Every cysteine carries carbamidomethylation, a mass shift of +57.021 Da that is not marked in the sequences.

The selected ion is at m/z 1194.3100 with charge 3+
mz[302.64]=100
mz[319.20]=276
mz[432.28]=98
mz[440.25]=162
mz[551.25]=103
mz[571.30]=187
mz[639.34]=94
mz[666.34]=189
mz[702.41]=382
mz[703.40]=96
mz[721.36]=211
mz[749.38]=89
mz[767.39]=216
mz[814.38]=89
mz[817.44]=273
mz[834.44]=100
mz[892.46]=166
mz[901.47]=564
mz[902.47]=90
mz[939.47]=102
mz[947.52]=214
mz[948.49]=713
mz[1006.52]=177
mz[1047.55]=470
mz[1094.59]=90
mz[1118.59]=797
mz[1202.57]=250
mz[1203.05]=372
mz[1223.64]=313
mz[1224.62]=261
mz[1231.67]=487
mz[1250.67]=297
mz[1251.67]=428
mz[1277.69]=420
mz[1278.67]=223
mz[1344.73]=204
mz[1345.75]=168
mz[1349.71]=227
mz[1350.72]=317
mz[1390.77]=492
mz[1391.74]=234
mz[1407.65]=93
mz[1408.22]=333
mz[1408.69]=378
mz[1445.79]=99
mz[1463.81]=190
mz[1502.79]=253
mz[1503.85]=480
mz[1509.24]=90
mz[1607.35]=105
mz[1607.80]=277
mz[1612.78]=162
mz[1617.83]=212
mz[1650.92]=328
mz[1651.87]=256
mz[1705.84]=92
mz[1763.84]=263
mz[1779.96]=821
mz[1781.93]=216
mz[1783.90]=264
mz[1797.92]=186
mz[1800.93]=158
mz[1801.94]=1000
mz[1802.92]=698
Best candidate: GITSVVPSHQATVLLFEPSN[Deamidated]GTLLAVMDGNVITAK
Conf.: 90%
Modifications: deamidation on N20 | Chemical formula: C159H262N40O51S | Precursor mass error: +6.2 ppm | Matched intensity: 51% | Protein: Ketimine reductase mu-crystallin (CRYM, Q14894) | Position in protein: 84-118 | Precursor neutral mass: 3579.908 Da
Peak assignments: 1801.94 -> y18, 1779.96 -> b17, 1118.59 -> y11, 948.49 -> y9, 901.47 -> y18²⁺, 1390.77 -> b14, 1231.67 -> y12, 1503.85 -> b15, 1047.55 -> y10, 1277.69 -> b13, 702.41 -> y7, 1650.92 -> b16, 1223.64 -> b24-NH3²⁺, 319.20 -> y3, 817.44 -> y8, 1783.90 -> y18-H2O, 1617.83 -> y16, 1006.52 -> b10, 892.46 -> y18-H2O²⁺, 440.25 -> b5-H2O, 1445.79 -> y14, 432.28 -> y4, 639.34 -> b13²⁺

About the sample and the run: The sample was obtained from Homo sapiens. The protease here was trypsin. The data were collected using HCD fragmentation.